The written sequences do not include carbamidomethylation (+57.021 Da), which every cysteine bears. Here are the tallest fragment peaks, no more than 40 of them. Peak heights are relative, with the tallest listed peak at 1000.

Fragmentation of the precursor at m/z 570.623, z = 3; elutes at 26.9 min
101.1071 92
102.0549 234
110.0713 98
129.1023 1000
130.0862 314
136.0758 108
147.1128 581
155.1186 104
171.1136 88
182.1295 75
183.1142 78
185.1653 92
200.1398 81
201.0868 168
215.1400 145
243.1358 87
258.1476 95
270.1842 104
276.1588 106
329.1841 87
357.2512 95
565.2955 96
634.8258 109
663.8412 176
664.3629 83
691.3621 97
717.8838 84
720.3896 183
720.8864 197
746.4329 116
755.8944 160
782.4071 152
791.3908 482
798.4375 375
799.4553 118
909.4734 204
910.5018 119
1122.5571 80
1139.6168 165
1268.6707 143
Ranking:
1) KAEIETEYSRNLEK (fairly high)
Formula: C73H120N20O27
Calculated mass: 1708.8632 Da
Source protein: SLIT-ROBO Rho GTPase-activating protein 1 (SRGAP1, Q7Z6B7)
Location: 56-69
Organism: Homo sapiens
Precursor neutral mass: 1708.847 Da
Residues whose order the peaks leave open: I4-E7, Y8-L12
Fragment matches: a1 (101.1071), Imm-E (102.0549), y1-H2O (129.1023), y1-NH3 (130.0862), Imm-Y (136.0758), y1 (147.1128), b2-H2O (182.1295), b2-NH3 (183.1142), b2 (200.1398), y4-H2O²⁺ (243.1358), y2-H2O (258.1476), y2 (276.1588), b3 (329.1841), y11²⁺ (691.3621), y13²⁺ (791.3908), y7 (909.4734), y9-NH3 (1122.5571)

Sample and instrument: organism=Homo sapiens. Digestion: trypsin. These are HCD spectra.